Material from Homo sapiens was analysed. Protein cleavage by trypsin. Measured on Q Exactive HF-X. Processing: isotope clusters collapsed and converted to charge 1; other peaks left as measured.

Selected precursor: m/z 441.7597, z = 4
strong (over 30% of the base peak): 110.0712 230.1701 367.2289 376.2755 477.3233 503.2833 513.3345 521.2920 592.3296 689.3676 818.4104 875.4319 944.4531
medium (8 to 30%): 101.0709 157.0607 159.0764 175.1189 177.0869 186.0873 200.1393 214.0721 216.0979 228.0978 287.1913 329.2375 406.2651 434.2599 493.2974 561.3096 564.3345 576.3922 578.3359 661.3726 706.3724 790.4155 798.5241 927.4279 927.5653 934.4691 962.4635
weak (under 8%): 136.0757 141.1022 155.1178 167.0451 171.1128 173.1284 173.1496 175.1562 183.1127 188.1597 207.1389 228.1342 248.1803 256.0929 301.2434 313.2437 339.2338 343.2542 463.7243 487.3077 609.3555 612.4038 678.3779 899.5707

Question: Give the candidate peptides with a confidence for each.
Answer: [+229.1629]-HHGQEGSILVTK[+229.1629]
Match confidence: very high, 99%

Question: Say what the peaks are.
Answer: b7-18 944.4531, tag ion 230.1701, y2 477.3233, y1 376.2755, b6 875.4319, b4 689.3676, b5 818.4104, b1 367.2289, immonium H 110.0712, b3 561.3096, a4 661.3726, b7 962.4635, y3 576.3922, a7 934.4691, a5 790.4155, immonium Q 101.0709, a1 339.2338

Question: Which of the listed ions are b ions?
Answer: b1, b3, b4, b5, b6 and b7.

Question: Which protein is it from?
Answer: Mannose-1-phosphate guanylyltransferase catalytic subunit beta (GMPPB, Q9Y5P6), residues 126 to 137.

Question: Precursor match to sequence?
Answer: Calculated m/z: 441.7597; error: +0.1 ppm.